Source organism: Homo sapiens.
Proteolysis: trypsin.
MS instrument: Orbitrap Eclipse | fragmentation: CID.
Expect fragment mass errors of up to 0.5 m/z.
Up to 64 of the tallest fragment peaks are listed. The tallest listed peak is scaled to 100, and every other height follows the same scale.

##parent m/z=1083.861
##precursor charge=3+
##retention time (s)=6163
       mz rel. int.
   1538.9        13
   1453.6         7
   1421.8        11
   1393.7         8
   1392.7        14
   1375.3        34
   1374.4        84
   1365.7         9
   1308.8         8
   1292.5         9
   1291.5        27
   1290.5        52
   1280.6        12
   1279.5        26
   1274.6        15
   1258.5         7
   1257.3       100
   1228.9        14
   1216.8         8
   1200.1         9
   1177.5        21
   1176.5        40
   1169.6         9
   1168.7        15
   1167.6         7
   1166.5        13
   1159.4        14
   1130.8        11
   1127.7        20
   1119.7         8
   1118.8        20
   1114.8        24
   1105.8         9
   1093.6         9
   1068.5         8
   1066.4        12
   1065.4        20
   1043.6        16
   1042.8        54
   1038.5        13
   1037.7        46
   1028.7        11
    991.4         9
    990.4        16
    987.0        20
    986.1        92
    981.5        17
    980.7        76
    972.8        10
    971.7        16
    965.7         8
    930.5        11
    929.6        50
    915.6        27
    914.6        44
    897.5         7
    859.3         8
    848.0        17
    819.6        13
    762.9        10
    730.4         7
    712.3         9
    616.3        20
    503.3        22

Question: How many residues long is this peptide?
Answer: The peptide is 25 residues long.

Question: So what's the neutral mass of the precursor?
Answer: Multiplying (m/z − 1.00728) by 3 gives a neutral mass of 3248.561 Da.

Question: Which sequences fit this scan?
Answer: [+304.2071]-DYEFMWNPHLGYILTC[+47.9847]PSNLGTGLR
How sure: 90%

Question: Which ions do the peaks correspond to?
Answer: 503.3: y5, 616.3: y6, 712.3: b3, 730.4: y7, 762.9: b9^2+, 819.6: b10^2+, 848.0: b11^2+, 859.3: b4, 897.5: y9-NH3, 914.6: y9, 915.6: y9 iso1, 929.6: b12^2+, 980.7: y18^2+, 986.1: b13^2+, 990.4: b5, 991.4: b5 iso1, 1037.7: y19^2+, 1042.8: b14^2+, 1065.4: y10, 1066.4: y10 iso1, 1130.8: y20^2+, 1166.5: y11, 1167.6: y11 iso1, 1168.7: b16^2+, 1176.5: b6, 1177.5: b6 iso1, 1216.8: b17^2+, 1279.5: y12, 1280.6: y12 iso1, 1290.5: b7, 1291.5: b7 iso1, 1308.8: b19-H2O^2+, 1374.4: b20^2+, 1392.7: y13, 1393.7: y13 iso1, 1453.6: b22^2+

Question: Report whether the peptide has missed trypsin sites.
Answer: None present.

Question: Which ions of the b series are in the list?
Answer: b3, b4, b5, b6, b7, b9, b10, b11, b12, b13, b14, b16, b17, b20 and b22.

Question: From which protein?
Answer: Creatine kinase B-type (CKB, P12277), residues 268 to 292.